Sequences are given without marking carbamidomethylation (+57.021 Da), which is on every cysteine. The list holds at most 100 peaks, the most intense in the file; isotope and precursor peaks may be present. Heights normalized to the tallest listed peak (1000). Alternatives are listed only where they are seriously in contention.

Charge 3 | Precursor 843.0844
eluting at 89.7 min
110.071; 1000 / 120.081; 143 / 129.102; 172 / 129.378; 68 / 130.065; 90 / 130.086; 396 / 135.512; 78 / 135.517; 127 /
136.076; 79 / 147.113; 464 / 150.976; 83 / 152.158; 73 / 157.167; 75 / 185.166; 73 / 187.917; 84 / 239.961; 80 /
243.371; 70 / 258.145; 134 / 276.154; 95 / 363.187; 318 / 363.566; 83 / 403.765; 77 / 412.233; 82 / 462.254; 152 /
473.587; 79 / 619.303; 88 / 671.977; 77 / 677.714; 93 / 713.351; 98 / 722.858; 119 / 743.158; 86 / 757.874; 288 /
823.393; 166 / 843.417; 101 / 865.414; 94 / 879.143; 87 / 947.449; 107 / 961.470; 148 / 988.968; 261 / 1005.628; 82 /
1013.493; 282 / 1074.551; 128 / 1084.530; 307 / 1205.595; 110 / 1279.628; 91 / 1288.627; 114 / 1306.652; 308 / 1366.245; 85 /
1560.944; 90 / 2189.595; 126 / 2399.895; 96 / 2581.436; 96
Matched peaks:
| m/z | ion |
|---|---|
| 110.071 | immonium H |
| 120.081 | immonium F |
| 129.102 | y1-H2O |
| 130.086 | y1-NH3 |
| 147.113 | y1 |
| 258.145 | y2-H2O |
| 276.154 | y2 |
| 363.187 | y3 |
| 462.254 | y4 |
| 713.351 | b13-H2O^2 |
| 757.874 | b14^2 |
| 823.393 | b15^2 |
| 947.449 | b17^2 |
| 961.470 | b9 |
| 988.968 | b18-H2O^2 |
| 1013.493 | y9 |
| 1074.551 | b10 |
| 1084.530 | y10 |
| 1205.595 | b11 |
| 1288.627 | b12-H2O |
| 1306.652 | b12 |
Proposed peptide: AERLAFGESLMTHAMTFTAVSEK (99%)
Mods: none
Elemental formula: C110H175N29O35S2
Monoisotopic mass: 2526.2247 Da
Cleavages seen: 12 of 22
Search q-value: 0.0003

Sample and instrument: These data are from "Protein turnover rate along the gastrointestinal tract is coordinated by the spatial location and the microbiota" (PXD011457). Sample species: Mus musculus. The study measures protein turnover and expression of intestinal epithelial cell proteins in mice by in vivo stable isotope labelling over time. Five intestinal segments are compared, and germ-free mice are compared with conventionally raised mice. The sample: fraction: SAX fraction pH 3. The protease used was trypsin. How were the ions fragmented? By HCD.